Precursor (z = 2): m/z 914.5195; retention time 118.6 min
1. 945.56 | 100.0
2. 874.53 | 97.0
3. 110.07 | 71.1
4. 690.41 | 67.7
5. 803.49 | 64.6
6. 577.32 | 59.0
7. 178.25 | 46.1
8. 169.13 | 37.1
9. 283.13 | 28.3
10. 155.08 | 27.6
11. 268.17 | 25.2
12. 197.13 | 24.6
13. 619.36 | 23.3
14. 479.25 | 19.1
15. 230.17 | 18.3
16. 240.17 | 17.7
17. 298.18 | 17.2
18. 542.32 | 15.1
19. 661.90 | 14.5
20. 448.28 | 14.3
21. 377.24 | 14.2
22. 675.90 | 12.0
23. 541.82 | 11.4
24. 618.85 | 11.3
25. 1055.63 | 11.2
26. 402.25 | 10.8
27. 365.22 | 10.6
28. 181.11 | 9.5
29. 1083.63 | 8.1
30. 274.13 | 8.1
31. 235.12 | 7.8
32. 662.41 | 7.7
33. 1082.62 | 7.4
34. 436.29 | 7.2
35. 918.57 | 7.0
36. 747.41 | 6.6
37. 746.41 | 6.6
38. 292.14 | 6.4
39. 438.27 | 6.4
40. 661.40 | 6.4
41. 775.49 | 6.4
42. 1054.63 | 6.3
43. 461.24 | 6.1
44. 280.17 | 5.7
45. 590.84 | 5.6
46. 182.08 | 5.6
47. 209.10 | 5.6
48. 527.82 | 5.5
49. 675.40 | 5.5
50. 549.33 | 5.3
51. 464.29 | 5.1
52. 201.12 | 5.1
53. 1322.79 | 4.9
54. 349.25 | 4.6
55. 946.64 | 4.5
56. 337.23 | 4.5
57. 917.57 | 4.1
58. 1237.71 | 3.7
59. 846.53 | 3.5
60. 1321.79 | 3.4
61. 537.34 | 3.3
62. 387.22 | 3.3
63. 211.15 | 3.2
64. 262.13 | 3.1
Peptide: [TMT6plex]-FAELLAAHPGLPVTY
P(correct): 0.99
Chemical formula: C85[13C]4H135N18[15N]O22
Error: +6.1 ppm
Share of listed intensity explained: 80%
Bonds covered: 12 of 14
Protein: Adenosylcobinamide kinase (Dhaf_3286, B8G2F4)
Protein positions: 18-32
Observed mass: 1827.024 Da
Stretches of unproven order: P9-G10, P12-V13
Peaks accounted for:
182.08 → y1
283.13 → y2
479.25 → y4
746.41 → y7
377.24 → b1
448.28 → b2
577.32 → b3
690.41 → b4
803.49 → b5
874.53 → b6
945.56 → b7
1082.62 → b8
541.82 → b8^2+
618.85 → b10^2+
675.40 → b11^2+
461.24 → y4-H2O
349.25 → a1
549.33 → a3
662.41 → a4
775.49 → a5
846.53 → a6
917.57 → a7
1054.63 → a8
155.08 → int. PG
169.13 → int. PV-CO
181.11 → int. AH-CO
197.13 → int. PV
201.12 → int. VT
209.10 → int. AH
211.15 → int. LP
235.12 → int. HP
268.17 → int. PGL
280.17 → int. PVT-H2O
292.14 → int. HPG
298.18 → int. PVT
365.22 → int. PGLP
464.29 → int. PGLPV
110.07 → immonium H
230.17 → intact tag
542.32 → b8^2+ iso1
1083.63 → b8 iso1

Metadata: organism=Desulfitobacterium hafniense DCB-2. Peptides were generated by digestion with trypsin. MS2 spectra: HCD, acquired on Orbitrap Fusion Lumos.